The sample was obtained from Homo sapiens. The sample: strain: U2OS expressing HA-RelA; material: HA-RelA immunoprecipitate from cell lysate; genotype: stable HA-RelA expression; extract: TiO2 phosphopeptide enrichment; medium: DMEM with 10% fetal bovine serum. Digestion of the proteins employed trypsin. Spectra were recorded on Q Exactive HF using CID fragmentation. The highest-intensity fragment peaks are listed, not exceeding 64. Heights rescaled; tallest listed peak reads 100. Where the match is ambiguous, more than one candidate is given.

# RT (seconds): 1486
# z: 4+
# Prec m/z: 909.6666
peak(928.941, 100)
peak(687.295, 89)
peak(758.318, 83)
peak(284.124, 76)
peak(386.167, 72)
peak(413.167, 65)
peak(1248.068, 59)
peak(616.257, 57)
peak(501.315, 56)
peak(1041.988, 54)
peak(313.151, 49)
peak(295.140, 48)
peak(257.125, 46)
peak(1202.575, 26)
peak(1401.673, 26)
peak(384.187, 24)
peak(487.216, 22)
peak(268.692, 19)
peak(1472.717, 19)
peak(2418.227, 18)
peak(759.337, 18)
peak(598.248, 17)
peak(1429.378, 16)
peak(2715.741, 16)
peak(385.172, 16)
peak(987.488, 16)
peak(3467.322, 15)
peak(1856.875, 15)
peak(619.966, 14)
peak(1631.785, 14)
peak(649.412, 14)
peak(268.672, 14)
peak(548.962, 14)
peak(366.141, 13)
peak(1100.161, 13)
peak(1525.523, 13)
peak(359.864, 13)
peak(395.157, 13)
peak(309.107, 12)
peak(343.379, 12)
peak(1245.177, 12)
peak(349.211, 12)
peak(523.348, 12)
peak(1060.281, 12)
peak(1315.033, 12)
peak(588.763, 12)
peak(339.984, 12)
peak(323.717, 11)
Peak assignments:
928.941	y17^2
687.295	b6
284.124	internal-PAD
386.167	b3
413.167	internal-PADE
1248.068	y23^2
616.257	b5
501.315	y4
1041.988	y19^2
313.151	internal-PSQ
295.140	internal-PSQ-18
257.125	b2
1202.575	y10
1401.673	y12
384.187	internal-APSQ
487.216	b4
1472.717	y13
598.248	b5-18
385.172	internal-PESA
987.488	y8
1856.875	y17
Proposed sequence: [+57.0215]-AQETEAAPSQAPADEPEPESAAAQSQENQDTRPK (40%)